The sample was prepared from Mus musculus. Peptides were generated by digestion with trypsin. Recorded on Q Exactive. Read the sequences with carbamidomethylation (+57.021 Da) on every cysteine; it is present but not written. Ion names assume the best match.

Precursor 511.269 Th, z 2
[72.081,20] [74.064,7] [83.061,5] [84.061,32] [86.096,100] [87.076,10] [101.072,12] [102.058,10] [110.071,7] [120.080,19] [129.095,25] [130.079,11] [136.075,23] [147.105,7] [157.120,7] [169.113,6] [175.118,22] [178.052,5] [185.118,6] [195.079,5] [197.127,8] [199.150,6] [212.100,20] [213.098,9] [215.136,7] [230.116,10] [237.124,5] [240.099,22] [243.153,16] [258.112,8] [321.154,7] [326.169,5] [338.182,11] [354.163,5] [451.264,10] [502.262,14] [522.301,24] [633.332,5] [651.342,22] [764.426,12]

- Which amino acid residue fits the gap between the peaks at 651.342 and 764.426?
  The interval measures 113.084 and matches leucine or isoleucine (L/I), residue mass 113.084.

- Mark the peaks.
  - 86.10: imm. L/I
- 101.07: a1
- 136.08: imm. Y
- 175.12: y1
- 240.10: b2-H2O
- 321.15: y2-NH3
- 338.18: y2
- 354.16: b3-NH3
- 451.26: y3
- 502.26: precursor-H2O 2+
- 522.30: y4
- 633.33: y5-H2O
- 651.34: y5
- 764.43: y6

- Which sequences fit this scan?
  QEIEALYR
Assignment confidence: 99%

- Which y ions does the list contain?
  y1, y2, y3, y4, y5 and y6.

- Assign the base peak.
  The identity of the m/z 86.096 peak is imm. L/I: the immonium ion of leucine or isoleucine.